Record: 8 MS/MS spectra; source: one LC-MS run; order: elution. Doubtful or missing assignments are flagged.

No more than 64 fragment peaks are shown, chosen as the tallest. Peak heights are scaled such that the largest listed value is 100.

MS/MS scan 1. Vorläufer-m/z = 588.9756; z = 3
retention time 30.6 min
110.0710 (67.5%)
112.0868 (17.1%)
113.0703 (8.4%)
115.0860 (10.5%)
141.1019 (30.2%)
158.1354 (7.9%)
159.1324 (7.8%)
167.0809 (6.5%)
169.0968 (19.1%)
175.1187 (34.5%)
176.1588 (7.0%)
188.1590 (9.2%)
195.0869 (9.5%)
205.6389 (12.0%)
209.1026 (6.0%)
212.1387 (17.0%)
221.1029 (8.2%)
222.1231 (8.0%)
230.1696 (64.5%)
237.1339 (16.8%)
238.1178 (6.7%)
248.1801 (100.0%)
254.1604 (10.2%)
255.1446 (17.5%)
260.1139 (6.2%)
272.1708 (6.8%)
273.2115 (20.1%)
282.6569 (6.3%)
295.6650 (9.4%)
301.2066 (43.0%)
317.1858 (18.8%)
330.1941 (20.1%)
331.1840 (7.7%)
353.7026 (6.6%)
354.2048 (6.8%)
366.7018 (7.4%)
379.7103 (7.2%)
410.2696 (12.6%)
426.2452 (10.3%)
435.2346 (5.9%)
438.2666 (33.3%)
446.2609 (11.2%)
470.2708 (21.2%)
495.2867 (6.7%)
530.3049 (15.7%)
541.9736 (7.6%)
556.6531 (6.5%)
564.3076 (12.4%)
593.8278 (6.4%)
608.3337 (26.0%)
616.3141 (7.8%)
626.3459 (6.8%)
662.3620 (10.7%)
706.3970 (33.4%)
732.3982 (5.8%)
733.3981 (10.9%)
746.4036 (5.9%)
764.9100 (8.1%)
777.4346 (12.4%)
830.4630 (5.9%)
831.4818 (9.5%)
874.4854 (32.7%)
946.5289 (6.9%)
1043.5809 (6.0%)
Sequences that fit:
- (+229.16)-AHTS(+79.97)PAPAPRPTPR (70%)
- (+229.16)-AHT(+79.97)SPAPAPRPTPR (25%)
The site of the modification is ambiguous.
Protein: Arf-GAP with Rho-GAP domain, ANK repeat and PH domain-containing protein 1 (ARAP1, Q96P48)
Annotated peaks, assuming the first: 110.0710: H immonium; 112.0868: R-NH3 immonium; 175.1187: y1; 230.1696: cleaved tag; 254.1604: y2-H2O; 255.1446: y2-NH3; 272.1708: y2; 273.2115: a1; 301.2066: b1; 353.7026: y6-NH3++; 410.2696: a2; 438.2666: b2; 446.2609: y8++; 470.2708: y4; 530.3049: y10++; 608.3337: b4-H3PO4; 706.3970: y6-NH3; 777.4346: y7-NH3; 874.4854: y8-NH3

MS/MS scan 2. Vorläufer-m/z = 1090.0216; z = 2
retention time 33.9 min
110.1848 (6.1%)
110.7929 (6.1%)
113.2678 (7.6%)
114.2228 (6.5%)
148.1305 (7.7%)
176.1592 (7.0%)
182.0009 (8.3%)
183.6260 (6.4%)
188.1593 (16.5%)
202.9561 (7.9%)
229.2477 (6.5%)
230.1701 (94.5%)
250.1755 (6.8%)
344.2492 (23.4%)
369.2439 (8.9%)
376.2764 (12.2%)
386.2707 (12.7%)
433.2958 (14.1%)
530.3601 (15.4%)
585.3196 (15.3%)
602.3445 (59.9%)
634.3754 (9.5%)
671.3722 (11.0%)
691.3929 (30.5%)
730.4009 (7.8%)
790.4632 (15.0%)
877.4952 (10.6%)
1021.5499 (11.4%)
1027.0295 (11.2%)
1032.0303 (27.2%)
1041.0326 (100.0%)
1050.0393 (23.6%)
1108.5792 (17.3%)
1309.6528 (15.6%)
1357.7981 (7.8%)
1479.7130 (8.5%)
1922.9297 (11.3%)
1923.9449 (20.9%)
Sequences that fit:
- (+229.16)-RTNST(+79.97)GGSSGSSVGGGSGK(+229.16) picked at isotope +1 (40%)
- (+229.16)-RT(+79.97)N(+0.98)STGGSSGSSVGGGSGK(+229.16) (25%)
- (+229.16)-RTNS(+79.97)TGGSSGSSVGGGSGK(+229.16) picked at isotope +1 (10%)
- (+229.16)-RTNSTGGS(+79.97)SGSSVGGGSGK(+229.16) picked at isotope +1 (10%)
Protein: ELKS/Rab6-interacting/CAST family member 1 (ERC1, Q8IUD2)
Annotated peaks, assuming the first: 230.1701: cleaved tag; 376.2764: y1; 386.2707: b1; 433.2958: y2; 634.3754: y5; 671.3722: b4-NH3; 691.3929: y6; 790.4632: y7; 877.4952: y8; 1021.5499: y10; 1108.5792: y11; 1309.6528: y14; 1479.7130: y16-H3PO4

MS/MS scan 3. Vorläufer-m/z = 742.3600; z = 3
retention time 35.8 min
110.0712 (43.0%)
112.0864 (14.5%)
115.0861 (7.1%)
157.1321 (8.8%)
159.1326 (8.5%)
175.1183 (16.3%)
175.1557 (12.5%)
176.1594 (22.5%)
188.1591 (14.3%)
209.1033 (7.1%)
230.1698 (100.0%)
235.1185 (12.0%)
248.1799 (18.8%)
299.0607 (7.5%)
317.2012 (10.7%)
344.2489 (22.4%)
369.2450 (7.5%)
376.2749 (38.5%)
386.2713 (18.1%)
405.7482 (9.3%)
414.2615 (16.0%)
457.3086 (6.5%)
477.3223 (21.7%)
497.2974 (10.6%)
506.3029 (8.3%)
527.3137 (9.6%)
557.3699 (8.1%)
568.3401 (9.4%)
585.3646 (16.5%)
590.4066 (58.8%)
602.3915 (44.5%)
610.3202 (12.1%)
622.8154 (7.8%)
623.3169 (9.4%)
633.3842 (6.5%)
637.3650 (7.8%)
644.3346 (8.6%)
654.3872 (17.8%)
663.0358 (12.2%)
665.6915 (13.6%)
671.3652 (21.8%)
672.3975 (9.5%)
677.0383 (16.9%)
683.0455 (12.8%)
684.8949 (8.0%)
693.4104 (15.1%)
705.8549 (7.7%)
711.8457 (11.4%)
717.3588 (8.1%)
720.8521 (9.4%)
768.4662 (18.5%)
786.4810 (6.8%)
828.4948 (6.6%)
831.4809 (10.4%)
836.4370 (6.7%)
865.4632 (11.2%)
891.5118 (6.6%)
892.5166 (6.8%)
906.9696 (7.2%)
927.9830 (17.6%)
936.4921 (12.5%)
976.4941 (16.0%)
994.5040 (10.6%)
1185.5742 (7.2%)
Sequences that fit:
- (+229.16)-SPSSESS(+79.97)PQHPTPPARPR picked at isotope +1 (30%)
- (+229.16)-SPSSES(+79.97)SPQHPTPPARPR picked at isotope +1 (25%)
- (+229.16)-SPSSESSPQHPT(+79.97)PPARPR picked at isotope +1 (10%)
The site of the modification is ambiguous.
Annotated peaks, assuming the first: 110.0712: H immonium; 112.0864: R-NH3 immonium; 175.1183: y1; 230.1698: cleaved tag; 317.2012: b1; 693.4104: y6; 717.3588: b5; 891.5118: y8; 892.5166: y8 M+1; 976.4941: b17-H3PO4++

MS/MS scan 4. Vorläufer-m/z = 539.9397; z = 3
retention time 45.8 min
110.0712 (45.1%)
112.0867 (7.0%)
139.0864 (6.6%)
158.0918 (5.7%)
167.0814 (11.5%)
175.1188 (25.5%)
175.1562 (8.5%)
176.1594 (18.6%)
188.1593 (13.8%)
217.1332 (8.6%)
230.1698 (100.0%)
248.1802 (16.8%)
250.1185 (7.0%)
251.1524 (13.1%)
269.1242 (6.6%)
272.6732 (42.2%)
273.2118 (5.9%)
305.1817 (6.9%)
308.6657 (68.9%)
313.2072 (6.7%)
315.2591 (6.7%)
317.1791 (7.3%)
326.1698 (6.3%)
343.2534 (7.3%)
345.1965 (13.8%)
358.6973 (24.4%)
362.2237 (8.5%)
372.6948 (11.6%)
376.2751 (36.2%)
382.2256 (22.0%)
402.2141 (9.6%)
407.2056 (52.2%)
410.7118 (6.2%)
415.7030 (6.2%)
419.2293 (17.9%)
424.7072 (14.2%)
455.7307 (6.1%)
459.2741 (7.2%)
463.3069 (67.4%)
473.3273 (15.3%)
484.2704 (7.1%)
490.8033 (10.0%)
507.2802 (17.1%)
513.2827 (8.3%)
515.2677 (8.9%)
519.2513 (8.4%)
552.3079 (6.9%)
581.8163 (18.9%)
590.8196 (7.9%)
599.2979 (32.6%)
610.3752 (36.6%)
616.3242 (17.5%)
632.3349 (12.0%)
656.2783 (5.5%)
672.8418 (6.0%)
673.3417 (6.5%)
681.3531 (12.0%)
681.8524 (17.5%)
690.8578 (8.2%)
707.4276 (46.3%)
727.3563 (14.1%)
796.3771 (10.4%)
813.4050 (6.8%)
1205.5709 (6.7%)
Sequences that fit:
- (+229.16)-DRDQS(+79.97)PFSK(+229.16) (99%)
Elemental formula: C61[13C]8H111N16[15N]2O24P; Error: +0.5 ppm; Protein: Peptidyl-prolyl cis-trans isomerase G (PPIG, Q13427)
Annotated peaks: 112.0867: R-NH3 immonium; 230.1698: cleaved tag; 251.1524: b2++; 308.6657: b3++; 345.1965: b1; 372.6948: b4++; 376.2751: y1; 407.2056: b5-H3PO4++; 455.7307: b6-H3PO4++; 463.3069: y2; 484.2704: b2-NH3; 507.2802: parent-H3PO4+++; 599.2979: b3-NH3; 610.3752: y3; 616.3242: b3; 707.4276: y4; 727.3563: b4-NH3; 813.4050: b5-H3PO4

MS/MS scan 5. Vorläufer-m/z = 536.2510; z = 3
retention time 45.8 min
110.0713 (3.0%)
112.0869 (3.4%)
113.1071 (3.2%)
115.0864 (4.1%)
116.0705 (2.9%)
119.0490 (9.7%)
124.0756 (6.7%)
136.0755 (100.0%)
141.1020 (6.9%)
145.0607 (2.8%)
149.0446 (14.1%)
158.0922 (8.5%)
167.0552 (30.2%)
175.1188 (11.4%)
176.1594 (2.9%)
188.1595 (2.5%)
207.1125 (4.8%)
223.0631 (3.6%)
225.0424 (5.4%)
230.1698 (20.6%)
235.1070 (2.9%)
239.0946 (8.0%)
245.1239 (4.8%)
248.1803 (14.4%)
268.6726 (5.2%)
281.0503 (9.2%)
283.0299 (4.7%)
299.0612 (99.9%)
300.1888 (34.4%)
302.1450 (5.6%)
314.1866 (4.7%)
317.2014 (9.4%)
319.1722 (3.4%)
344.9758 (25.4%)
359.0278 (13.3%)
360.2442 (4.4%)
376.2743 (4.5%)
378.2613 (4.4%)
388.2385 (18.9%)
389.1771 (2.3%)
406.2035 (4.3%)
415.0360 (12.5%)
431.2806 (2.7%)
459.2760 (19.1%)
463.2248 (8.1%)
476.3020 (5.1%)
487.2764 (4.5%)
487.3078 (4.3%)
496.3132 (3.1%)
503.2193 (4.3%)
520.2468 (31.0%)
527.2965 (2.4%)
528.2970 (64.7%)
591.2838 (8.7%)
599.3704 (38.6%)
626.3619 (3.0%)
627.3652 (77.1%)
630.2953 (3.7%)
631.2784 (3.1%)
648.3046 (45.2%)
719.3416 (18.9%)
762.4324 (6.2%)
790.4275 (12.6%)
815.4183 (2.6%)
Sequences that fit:
- (+229.16)-SAAS(+79.97)VYAGAGGSGSR (99%)
Elemental formula: C60[13C]4H105N19[15N]O26P; Error: -2.4 ppm; Protein: Keratin, type I cytoskeletal 18 (KRT18, P05783)
Annotated peaks: 112.0869: R-NH3 immonium; 136.0755: Y immonium; 145.0607: int. GS; 158.0922: y1-NH3; 175.1188: y1; 207.1125: int. YA-CO; 230.1698: cleaved tag; 235.1070: int. YA; 245.1239: y2-NH3; 302.1450: y3-NH3; 317.2014: b1; 319.1722: y3; 360.2442: a2; 388.2385: b2; 389.1771: y4-NH3; 406.2035: y4; 431.2806: a3; 459.2760: b3; 463.2248: y5; 503.2193: y6-NH3; 520.2468: y6; 528.2970: b4-H3PO4; 591.2838: y7; 627.3652: b5-H3PO4; 630.2953: y8-H2O; 631.2784: y8-NH3; 648.3046: y8; 719.3416: y9; 790.4275: b6-H3PO4

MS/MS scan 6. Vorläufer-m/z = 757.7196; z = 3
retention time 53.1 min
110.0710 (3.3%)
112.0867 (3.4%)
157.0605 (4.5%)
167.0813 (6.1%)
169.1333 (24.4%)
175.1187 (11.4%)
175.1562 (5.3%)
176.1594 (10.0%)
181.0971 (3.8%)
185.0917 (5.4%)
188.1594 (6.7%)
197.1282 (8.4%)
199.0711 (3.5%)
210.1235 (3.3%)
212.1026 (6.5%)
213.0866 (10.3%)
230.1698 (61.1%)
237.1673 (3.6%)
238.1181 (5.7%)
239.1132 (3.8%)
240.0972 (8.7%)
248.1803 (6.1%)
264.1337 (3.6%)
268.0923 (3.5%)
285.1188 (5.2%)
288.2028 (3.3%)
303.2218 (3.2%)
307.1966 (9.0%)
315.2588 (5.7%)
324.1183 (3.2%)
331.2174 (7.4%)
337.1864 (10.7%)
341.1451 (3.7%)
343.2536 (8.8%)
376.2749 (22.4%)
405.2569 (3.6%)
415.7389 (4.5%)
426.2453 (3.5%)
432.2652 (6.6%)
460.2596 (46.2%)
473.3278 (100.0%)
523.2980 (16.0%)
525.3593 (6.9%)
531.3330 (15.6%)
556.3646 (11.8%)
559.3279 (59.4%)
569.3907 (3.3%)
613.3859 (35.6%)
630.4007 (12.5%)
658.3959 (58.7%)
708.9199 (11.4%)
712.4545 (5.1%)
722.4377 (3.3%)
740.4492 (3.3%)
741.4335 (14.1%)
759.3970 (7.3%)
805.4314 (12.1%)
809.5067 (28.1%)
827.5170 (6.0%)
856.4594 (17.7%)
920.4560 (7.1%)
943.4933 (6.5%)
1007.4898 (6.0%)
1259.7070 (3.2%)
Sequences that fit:
- (+229.16)-TEVVM(+15.99)N(+0.98)SQQTPVGT(+79.97)PK(+229.16) (90%)
Elemental formula: C88[13C]8H162N21[15N]2O35PS; Error: +4.3 ppm; Protein: Paralemmin-1 (PALM, O75781)
Annotated peaks: 169.1333: int. PV-CO; 197.1282: int. PV; 230.1698: cleaved tag; 237.1673: y2++; 303.2218: a1; 307.1966: y4-H3PO4++; 331.2174: b1; 376.2749: y1; 405.2569: y6-H3PO4++; 432.2652: a2; 460.2596: b2; 473.3278: y2; 531.3330: a3; 556.3646: y3-H3PO4; 559.3279: b3; 613.3859: y4-H3PO4; 630.4007: a4; 658.3959: b4; 712.4545: y5-H3PO4; 741.4335: b5-CH4SO; 805.4314: b5; 809.5067: y6-H3PO4; 856.4594: b6-CH4SO; 920.4560: b6; 943.4933: b7-CH4SO; 1007.4898: b7

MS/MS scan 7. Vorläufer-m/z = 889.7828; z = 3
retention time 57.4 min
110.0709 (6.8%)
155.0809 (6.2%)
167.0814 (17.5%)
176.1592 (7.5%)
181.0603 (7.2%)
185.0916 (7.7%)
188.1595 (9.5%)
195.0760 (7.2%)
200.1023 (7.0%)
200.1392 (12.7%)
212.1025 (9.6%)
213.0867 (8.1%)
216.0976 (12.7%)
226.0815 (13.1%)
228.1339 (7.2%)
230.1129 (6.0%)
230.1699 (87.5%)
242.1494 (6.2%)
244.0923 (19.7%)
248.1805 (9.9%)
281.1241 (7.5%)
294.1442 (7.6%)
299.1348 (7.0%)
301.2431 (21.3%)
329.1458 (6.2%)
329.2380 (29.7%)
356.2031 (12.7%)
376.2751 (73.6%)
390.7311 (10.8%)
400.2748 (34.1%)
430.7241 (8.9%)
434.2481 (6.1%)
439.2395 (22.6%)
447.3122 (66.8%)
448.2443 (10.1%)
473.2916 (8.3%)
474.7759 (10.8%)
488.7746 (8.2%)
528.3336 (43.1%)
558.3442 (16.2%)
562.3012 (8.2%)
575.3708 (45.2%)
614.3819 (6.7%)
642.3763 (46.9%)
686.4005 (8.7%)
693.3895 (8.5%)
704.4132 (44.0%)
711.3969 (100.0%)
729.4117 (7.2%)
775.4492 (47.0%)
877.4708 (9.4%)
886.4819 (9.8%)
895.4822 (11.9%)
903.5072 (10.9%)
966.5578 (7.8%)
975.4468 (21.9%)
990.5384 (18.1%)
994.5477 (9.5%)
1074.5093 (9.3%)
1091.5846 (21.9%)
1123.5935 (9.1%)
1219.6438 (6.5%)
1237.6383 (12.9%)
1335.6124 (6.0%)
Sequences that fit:
- (+229.16)-VAQNS(+79.97)PSVENIQTSQAEQAK(+229.16) (99%)
Elemental formula: C103[13C]8H186N29[15N]2O42P; Error: -2.0 ppm; Protein: PHD finger protein 3 (PHF3, Q92576)
Annotated peaks: 167.0814: int. PS-H2O; 185.0916: int. PS; 200.1023: int. AQ; 200.1392: int. NI-CO; 212.1025: int. QT-H2O; 216.0976: int. SQ; 226.0815: int. EN-H2O; 228.1339: int. NI; 230.1129: int. QT; 230.1699: cleaved tag; 242.1494: int. IQ; 244.0923: int. EN; 301.2431: a1; 329.1458: int. QAE; 329.2380: b1; 376.2751: y1; 400.2748: b2; 447.3122: y2; 528.3336: b3; 558.3442: y3-NH3; 575.3708: y3; 614.3819: a4; 642.3763: b4; 686.4005: y4-H2O; 704.4132: y4; 711.3969: b5-H3PO4; 775.4492: y5; 886.4819: y6-NH3; 895.4822: b7-H3PO4; 903.5072: y6; 975.4468: b7-H2O; 990.5384: y7; 994.5477: b8-H3PO4; 1074.5093: b8-H2O; 1091.5846: y8; 1123.5935: b9-H3PO4; 1219.6438: y9; 1237.6383: b10-H3PO4; 1335.6124: b10

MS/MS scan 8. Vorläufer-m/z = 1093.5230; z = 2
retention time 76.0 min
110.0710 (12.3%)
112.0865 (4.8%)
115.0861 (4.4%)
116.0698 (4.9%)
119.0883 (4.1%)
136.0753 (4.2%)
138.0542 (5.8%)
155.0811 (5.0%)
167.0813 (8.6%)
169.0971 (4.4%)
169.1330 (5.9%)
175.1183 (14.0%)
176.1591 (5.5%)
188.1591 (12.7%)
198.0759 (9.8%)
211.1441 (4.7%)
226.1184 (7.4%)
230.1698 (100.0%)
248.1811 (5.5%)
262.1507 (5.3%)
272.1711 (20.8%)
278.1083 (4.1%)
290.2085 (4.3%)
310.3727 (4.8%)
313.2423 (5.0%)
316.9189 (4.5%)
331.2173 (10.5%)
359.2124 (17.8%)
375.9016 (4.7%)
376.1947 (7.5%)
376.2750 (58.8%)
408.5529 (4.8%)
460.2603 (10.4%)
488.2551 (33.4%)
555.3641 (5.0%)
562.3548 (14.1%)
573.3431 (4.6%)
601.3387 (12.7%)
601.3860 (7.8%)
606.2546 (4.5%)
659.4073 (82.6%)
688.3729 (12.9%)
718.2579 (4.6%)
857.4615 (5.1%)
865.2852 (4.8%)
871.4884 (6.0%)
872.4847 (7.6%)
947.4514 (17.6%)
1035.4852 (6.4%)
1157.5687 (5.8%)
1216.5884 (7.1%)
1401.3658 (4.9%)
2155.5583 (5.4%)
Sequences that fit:
- (+229.16)-EELSSGDSLS(+79.97)PDPWK(+229.16) picked at isotope +1 (70%)
- (+229.16)-EELSSGDS(+79.97)LSPDPWK(+229.16) picked at isotope +1 (30%)
The site of the modification is ambiguous.
Protein: Afadin (AFDN, P55196)
Annotated peaks, assuming the first: 230.1698: cleaved tag; 331.2173: a1; 359.2124: b1; 376.2750: y1; 460.2603: a2; 488.2551: b2; 562.3548: y2; 573.3431: a3; 601.3387: b3; 659.4073: y3; 688.3729: b4; 871.4884: y5; 872.4847: y5 M+1; 947.4514: b7; 1216.5884: b10-H3PO4

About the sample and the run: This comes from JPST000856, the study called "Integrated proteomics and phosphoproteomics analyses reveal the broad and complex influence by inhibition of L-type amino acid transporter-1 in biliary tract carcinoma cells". Species sampled: Homo sapiens. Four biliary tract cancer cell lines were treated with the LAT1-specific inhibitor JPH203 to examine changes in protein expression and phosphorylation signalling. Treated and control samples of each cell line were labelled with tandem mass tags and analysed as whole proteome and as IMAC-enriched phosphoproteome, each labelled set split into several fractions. Sample conditions: strain: KKU-100; material: biliary tract cancer cells; extract: IMAC phosphopeptide enrichment. The enzyme used for digestion was trypsin. Note that the instrument was Q Exactive.